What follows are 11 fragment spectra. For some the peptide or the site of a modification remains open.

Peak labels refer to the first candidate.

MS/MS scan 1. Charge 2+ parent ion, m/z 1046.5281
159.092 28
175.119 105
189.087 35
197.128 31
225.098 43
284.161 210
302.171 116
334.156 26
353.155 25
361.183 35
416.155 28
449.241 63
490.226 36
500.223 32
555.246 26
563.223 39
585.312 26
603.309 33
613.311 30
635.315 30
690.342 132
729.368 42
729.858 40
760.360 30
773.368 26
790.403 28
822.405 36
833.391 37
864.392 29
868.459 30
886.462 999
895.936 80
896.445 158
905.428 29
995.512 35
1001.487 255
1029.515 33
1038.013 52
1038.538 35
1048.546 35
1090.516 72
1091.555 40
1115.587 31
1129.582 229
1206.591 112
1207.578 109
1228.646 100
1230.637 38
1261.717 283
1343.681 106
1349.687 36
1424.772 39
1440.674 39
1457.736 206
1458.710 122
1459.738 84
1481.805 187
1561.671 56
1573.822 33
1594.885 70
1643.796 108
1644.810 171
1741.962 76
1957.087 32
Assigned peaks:
175.119: y1
361.183: y2
490.226: y3
603.309: y4
690.342: y5
886.462: y7
1001.487: y8
1129.582: y9
1228.646: y10
1343.681: y11
1457.736: y12
729.368: y12²⁺
1643.796: y13
822.405: y13²⁺
895.936: y14²⁺
189.087: b2
302.171: b3
449.241: b4
635.315: b5
864.392: b7
1091.555: b9
1206.591: b10
868.459: y7-H2O
1440.674: y12-NH3
284.161: b3-H2O
1038.013: p-NH3²⁺
197.128: int. PV
334.156: int. FW
416.155: int. WND
563.223: int. FWND
159.092: W immonium
896.445: y14²⁺ isotope
1644.810: y13 isotope
Putative peptide: TSIFWNDVKDPVSIEE(cam)R
P(correct): 0.70
Not ruled out: something else 0.30

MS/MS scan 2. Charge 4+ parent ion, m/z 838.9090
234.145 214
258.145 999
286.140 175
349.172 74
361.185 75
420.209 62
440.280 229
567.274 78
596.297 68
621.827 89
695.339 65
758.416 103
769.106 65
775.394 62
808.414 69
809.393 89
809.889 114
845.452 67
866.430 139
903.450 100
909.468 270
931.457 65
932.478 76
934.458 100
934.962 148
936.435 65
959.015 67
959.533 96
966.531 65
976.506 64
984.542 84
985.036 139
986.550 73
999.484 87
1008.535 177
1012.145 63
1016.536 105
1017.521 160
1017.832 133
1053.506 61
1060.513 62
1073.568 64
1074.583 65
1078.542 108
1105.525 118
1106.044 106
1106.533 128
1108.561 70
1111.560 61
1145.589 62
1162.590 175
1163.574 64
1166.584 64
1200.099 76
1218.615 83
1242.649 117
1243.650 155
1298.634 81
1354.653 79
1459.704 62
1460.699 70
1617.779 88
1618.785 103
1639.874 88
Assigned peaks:
234.145: y2
349.172: y3
420.209: y4
567.274: y5
695.339: y6
808.414: y7
909.468: y8
1008.535: y9
1145.589: y10
1242.649: y11
621.827: y11²⁺
1459.704: y13
1617.779: y15
809.393: y15²⁺
934.458: y17²⁺
1218.615: y22²⁺
1298.634: y23²⁺
286.140: b2
258.145: a2
809.889: y15²⁺ isotope
934.962: y17²⁺ isotope
1243.650: y11 isotope
1460.699: y13 isotope
1618.785: y15 isotope
Putative peptide: (cam)-DIQNTQC(cam)LLNVEHLSAGC(cam)PHVTLQFADSK
P(correct): 0.60
Not ruled out: D(cam)IQNTQC(cam)LLNVEHLSAGC(cam)PHVTLQFADSK 0.15; something else 0.25
Positional isomers that this scan does not fully resolve.

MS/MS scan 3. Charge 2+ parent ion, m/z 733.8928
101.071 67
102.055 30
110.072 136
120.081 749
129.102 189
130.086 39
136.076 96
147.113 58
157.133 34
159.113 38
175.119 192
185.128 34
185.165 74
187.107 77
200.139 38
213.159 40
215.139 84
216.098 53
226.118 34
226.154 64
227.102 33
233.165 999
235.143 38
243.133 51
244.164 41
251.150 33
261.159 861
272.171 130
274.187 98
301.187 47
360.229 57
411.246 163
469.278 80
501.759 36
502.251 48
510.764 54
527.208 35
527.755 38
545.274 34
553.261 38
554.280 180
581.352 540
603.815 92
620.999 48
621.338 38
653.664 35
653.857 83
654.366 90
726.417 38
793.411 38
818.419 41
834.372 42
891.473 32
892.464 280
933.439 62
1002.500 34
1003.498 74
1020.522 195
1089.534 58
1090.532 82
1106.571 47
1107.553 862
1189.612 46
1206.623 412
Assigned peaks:
175.119: y1
274.187: y2
411.246: y3
581.352: y5
892.464: y8
1020.522: y9
510.764: y9²⁺
1107.553: y10
554.280: y10²⁺
1206.623: y11
603.815: y11²⁺
261.159: b2
360.229: b3
1003.498: y9-NH3
501.759: y9-H2O²⁺
502.251: y9-NH3²⁺
1089.534: y10-H2O
1090.532: y10-NH3
545.274: y10-H2O²⁺
233.165: a2
159.113: int. VS-CO
185.165: int. LV-CO
187.107: int. VS
213.159: int. LV
216.098: int. SQ
251.150: int. LH
101.071: Q immonium
110.072: H immonium
120.081: F immonium
Putative peptide: FLVSQN(-nh3)VDGLHVR
P(correct): 0.70
Not ruled out: something else 0.30

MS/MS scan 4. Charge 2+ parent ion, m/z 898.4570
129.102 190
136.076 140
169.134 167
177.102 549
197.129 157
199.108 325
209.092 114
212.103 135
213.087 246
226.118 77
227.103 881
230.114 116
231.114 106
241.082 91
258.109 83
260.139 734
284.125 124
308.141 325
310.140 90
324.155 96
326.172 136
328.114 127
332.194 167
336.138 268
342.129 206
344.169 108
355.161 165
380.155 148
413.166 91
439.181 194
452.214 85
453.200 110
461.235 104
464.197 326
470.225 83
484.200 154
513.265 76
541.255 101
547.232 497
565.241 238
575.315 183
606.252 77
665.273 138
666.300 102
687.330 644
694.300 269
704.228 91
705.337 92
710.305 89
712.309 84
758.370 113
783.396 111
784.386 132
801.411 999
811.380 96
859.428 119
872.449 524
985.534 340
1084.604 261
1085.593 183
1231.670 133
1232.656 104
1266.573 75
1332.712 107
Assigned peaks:
332.194: y3
575.315: y6
801.411: y8
872.449: y9
985.534: y10
1084.604: y11
1231.670: y12
1332.712: y13
336.138: b2
464.197: b3
565.241: b4
712.309: b5
811.380: b6
129.102: y1-H2O
687.330: y7-NH3
783.396: y8-H2O
784.386: y8-NH3
547.232: b4-H2O
694.300: b5-H2O
177.102: a1
308.141: a2
199.108: int. PE-CO
209.092: int. PE-H2O
212.103: int. QT-H2O
227.103: int. PE
230.114: int. QT
284.125: int. PEG
355.161: int. APEG
470.225: int. PEGSV
Putative peptide: (cam)-FMQTFVLAPEGSVANK
P(correct): 0.70
Not ruled out: something else 0.30

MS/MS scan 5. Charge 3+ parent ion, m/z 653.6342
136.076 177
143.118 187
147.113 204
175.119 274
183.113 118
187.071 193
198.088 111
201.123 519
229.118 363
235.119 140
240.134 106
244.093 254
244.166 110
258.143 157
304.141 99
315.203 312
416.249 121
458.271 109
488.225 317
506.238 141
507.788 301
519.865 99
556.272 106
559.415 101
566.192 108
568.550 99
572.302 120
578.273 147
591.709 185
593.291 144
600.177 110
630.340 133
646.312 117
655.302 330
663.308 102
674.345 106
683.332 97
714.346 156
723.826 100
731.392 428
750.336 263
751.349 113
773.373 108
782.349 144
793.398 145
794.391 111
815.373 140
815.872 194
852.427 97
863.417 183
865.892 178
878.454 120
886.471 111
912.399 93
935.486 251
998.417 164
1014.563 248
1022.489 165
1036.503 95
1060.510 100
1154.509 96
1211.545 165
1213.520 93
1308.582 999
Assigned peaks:
175.119: y1
506.238: y3
782.349: y5
998.417: y7
1154.509: y9
1211.545: y10
1308.582: y11
815.373: y14²⁺
865.892: y15²⁺
229.118: b2
488.225: y3-H2O
201.123: a2
815.872: y14²⁺ isotope
Putative peptide: VETPSHPGGVSEEFW(ox)ER
P(correct): 0.75
Not ruled out: something else 0.25

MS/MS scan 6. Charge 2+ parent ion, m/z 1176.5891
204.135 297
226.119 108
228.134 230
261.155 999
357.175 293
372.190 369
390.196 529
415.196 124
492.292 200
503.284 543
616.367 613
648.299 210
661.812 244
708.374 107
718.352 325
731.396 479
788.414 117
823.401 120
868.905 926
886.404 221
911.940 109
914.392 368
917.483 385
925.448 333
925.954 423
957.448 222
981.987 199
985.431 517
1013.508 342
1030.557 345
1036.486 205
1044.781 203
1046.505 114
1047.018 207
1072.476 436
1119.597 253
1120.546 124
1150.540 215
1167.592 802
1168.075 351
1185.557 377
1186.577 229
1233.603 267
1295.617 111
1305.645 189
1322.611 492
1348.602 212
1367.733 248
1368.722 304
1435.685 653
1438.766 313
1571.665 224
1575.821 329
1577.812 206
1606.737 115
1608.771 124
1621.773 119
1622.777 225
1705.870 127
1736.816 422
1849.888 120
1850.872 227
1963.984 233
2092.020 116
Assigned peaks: none made
Putative peptide: not identified

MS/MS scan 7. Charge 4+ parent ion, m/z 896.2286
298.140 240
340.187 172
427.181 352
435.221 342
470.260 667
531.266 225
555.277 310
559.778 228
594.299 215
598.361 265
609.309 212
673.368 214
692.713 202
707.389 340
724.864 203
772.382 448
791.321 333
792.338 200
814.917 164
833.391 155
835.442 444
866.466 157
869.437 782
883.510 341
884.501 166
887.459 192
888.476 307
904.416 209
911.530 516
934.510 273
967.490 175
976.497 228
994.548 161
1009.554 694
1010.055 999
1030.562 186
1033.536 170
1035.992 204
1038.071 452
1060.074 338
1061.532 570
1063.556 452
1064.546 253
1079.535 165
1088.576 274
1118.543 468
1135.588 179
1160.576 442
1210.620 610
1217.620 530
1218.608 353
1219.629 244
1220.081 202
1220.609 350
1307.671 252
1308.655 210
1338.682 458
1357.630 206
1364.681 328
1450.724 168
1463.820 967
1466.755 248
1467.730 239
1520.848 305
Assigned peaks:
470.260: y4
598.361: y5
883.510: y7
1463.820: y12
1009.554: y17²⁺
673.368: y17³⁺
1060.074: y18²⁺
1118.543: b10
559.778: b10²⁺
1217.620: b11
609.309: b11²⁺
1364.681: b12
866.466: y7-NH3
994.548: y8-NH3
1220.609: b22-H2O²⁺
298.140: int. PAE
340.187: int. PIE
427.181: int. PAEE
555.277: int. PAEEK
1010.055: y17²⁺ isotope
Putative peptide: TLLPH(cam)DPTADVFVTPAEEKPIEIQWVKPEPK
P(correct): 0.20
Not ruled out: TLLPHDPTAD(cam)VFVTPAEEKPIEIQWVKPEPK 0.05; TLLPHD(cam)PTADVFVTPAEEKPIEIQWVKPEPK 0.05; something else 0.70
Positional isomers that this scan does not fully resolve.

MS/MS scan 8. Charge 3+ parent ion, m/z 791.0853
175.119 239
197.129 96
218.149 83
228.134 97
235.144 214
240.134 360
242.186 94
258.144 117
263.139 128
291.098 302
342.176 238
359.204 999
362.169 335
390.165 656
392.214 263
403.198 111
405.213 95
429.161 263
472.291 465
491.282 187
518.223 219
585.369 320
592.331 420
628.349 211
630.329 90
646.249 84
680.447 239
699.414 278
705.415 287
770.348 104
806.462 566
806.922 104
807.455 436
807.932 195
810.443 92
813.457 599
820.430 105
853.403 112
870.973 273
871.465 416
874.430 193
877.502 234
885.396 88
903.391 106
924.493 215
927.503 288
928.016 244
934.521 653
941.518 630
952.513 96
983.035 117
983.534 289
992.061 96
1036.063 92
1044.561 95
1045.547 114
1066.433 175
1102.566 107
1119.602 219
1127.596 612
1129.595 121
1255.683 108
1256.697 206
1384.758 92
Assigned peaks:
175.119: y1
359.204: y3
472.291: y4
585.369: y5
699.414: y6
813.457: y7
941.518: y8
1127.596: y9
1255.683: y10
628.349: y10²⁺
806.922: y13²⁺
870.973: y14²⁺
927.503: y15²⁺
291.098: b2
390.165: b3
518.223: b4
874.430: b7
342.176: y3-NH3
228.134: y4-NH3²⁺
924.493: y8-NH3
983.035: y16-NH3²⁺
362.169: a3
240.134: int. EK-H2O
242.186: int. LK
258.144: int. EK
Putative peptide: (fo)-FDVQLKDLEKWQNNLLPSR
P(correct): 0.90
Not ruled out: -
Calculated monoisotopic mass: 2370.2332 Da; Mass error: +0.4 ppm; Explained intensity: 51%; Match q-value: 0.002

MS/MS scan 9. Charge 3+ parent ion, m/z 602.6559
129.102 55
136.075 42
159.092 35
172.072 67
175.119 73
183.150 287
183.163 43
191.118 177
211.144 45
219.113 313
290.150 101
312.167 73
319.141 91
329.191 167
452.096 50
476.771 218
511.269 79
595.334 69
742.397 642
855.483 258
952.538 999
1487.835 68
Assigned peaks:
175.119: y1
329.191: y3
595.334: y5
742.397: y6
855.483: y7
952.538: y8
476.771: y8²⁺
219.113: b2
290.150: b3
312.167: y3-NH3
191.118: a2
172.072: int. GN
183.150: int. PI-CO
211.144: int. PI
319.141: int. FGN
511.269: int. PIFH(ox)
Putative peptide: FAAFFGNVPIFH(ox)IPGR
P(correct): 0.70
Not ruled out: something else 0.30

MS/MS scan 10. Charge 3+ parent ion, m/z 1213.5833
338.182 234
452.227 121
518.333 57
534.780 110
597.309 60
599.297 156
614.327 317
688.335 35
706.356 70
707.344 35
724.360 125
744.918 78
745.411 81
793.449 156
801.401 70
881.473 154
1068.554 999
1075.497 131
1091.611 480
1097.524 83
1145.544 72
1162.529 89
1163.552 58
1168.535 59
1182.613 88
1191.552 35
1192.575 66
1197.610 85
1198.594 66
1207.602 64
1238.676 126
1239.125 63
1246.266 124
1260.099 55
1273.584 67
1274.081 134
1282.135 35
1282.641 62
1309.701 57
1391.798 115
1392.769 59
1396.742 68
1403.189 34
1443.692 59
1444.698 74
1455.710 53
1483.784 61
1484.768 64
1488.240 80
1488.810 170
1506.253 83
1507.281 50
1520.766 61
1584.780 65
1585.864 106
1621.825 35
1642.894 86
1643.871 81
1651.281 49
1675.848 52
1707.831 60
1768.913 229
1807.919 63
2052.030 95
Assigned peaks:
881.473: y9
1091.611: y11
1238.676: y12
1309.701: y13
1396.742: y14
1483.784: y15
1768.913: y18
1282.135: y25²⁺
1403.189: y27²⁺
338.182: b3
452.227: b4
599.297: b5
1075.497: b9
1162.529: b10
1443.692: b13
1274.081: b23²⁺
1145.544: y22-H2O²⁺
1584.780: y30-H2O²⁺
1282.641: y25²⁺ isotope
1444.698: b13 isotope
Putative peptide: SHLNFSM(ox)LESPALHC(cam)Q(deam)PSTSSAFPIGSSGFSLVK as its M+1 isotope
P(correct): 0.80
Not ruled out: SHLNFSM(ox)LESPALHC(cam)QPSTSSAFPIGSSGFSLVK as its M+2 isotope 0.05
Either deamidation, or the instrument picked a heavier isotope.

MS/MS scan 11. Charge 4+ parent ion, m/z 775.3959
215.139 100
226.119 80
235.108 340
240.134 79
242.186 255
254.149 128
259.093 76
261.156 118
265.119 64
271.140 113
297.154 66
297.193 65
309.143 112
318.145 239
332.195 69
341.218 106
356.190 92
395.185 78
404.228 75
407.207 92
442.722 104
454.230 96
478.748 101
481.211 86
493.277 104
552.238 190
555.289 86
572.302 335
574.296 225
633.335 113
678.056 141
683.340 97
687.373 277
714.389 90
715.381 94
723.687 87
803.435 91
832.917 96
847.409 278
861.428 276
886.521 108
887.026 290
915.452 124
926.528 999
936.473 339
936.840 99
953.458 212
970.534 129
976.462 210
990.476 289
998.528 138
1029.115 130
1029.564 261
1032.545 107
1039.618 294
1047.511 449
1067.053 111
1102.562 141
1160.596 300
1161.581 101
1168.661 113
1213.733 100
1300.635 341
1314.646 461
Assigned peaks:
261.156: y2
332.195: y3
574.296: y5
687.373: y6
861.428: y7
990.476: y8
1314.646: y11
235.108: b2
683.340: b6
953.458: b9
1300.635: b12
998.528: b18²⁺
481.211: b4-H2O
552.238: b5-H2O
271.140: int. AQA
454.230: int. PNLE
Putative peptide: SFYTAIAQAFLSNEKLPNLEC(pam)IQNANK
P(correct): 0.40
Not ruled out: something else 0.60

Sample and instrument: Organism: Homo sapiens. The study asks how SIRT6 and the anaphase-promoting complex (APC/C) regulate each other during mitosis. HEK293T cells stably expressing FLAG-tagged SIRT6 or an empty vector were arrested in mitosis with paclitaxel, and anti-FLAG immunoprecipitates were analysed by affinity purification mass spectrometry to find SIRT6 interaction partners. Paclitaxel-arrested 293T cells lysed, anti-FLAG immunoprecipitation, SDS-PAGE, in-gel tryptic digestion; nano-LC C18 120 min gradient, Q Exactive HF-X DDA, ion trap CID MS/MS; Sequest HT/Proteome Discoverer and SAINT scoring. Experimental condition: strain: HEK293T; material: cells; treatment: paclitaxel (mitotic arrest); time: mitosis; medium: DMEM with 10% fetal bovine serum; extract: anti-FLAG immunoprecipitation, in-gel digest. Protein digestion was performed with trypsin. How were the ions fragmented? By HCD.